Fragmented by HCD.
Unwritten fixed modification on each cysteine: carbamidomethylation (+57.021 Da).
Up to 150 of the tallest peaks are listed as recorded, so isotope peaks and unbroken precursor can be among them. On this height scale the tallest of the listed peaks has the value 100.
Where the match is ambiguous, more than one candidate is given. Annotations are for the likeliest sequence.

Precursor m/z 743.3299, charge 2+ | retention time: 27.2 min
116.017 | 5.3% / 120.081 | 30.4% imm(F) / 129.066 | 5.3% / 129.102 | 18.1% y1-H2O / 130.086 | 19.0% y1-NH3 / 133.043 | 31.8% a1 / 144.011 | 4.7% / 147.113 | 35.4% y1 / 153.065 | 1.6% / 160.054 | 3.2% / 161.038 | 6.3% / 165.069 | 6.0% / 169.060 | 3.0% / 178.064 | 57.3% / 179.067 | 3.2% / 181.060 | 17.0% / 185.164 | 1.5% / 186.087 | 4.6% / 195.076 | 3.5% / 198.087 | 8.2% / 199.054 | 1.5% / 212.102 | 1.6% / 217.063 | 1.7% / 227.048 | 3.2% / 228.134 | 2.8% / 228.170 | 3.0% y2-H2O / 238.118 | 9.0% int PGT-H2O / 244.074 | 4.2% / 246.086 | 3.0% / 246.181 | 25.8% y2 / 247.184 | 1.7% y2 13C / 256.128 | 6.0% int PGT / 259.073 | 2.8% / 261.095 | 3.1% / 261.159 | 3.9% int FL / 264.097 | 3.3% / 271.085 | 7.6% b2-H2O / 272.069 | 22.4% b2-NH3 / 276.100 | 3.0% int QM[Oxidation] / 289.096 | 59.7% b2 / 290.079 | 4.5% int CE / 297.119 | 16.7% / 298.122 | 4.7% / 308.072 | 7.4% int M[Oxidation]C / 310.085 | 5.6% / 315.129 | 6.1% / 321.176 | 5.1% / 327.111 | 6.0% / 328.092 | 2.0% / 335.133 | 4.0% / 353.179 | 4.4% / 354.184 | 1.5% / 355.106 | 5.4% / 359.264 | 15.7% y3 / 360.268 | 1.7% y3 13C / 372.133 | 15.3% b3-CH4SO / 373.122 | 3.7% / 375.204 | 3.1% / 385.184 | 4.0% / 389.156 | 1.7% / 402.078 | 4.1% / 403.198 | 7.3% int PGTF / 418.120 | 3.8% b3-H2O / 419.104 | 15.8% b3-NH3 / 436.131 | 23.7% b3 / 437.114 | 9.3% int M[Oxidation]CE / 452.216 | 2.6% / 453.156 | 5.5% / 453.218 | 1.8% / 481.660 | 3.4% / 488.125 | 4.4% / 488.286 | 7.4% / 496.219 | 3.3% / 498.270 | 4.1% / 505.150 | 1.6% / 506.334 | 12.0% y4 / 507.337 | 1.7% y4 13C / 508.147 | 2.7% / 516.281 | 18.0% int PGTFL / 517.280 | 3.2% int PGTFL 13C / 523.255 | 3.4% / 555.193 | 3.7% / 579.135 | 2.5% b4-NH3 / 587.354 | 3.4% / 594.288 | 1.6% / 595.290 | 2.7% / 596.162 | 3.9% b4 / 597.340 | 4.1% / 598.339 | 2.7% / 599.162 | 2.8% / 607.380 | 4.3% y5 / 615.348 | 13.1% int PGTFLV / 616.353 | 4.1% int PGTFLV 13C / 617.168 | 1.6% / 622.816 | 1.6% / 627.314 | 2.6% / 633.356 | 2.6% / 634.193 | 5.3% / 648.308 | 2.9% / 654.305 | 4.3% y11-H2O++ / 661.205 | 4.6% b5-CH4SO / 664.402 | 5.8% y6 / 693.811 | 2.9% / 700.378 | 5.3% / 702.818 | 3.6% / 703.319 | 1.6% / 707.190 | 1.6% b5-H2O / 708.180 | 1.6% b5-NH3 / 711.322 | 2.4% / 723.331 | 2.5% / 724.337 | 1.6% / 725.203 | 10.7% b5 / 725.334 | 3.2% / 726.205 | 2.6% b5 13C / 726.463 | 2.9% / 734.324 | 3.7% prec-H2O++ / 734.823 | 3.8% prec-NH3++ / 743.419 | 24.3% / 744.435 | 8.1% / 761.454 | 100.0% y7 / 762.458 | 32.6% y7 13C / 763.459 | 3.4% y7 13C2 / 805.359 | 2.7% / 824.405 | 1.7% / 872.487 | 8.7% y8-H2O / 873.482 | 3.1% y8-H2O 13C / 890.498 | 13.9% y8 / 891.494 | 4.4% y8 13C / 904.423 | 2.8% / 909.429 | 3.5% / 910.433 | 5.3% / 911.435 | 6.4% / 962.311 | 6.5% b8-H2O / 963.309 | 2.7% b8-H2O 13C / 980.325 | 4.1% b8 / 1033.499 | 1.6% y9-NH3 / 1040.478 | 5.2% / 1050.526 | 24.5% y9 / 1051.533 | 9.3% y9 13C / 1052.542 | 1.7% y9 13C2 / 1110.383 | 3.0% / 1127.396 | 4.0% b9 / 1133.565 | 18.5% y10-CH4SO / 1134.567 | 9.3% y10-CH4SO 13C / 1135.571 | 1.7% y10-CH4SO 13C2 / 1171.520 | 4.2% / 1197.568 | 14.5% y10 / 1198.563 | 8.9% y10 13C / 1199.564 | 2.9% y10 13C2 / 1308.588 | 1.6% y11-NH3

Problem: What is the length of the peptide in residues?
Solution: 12 residues.

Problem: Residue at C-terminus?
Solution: Lysine, written K.

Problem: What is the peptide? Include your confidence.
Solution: CQM[Oxidation]CEPGTFLVK
Probability correct: 99%

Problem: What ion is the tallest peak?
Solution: For m/z 761.454, the assignment is y7: the last 7 residues (PGTFLVK), charge 1+.

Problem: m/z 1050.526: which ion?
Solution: Identity of m/z 1050.526: y9 - the last 9 residues (CEPGTFLVK), charge 1+.

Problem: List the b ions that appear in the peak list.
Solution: b2, b3, b4, b5, b8 and b9.

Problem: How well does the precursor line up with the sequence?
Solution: theoretical_mz=743.3304; error=-0.6 ppm.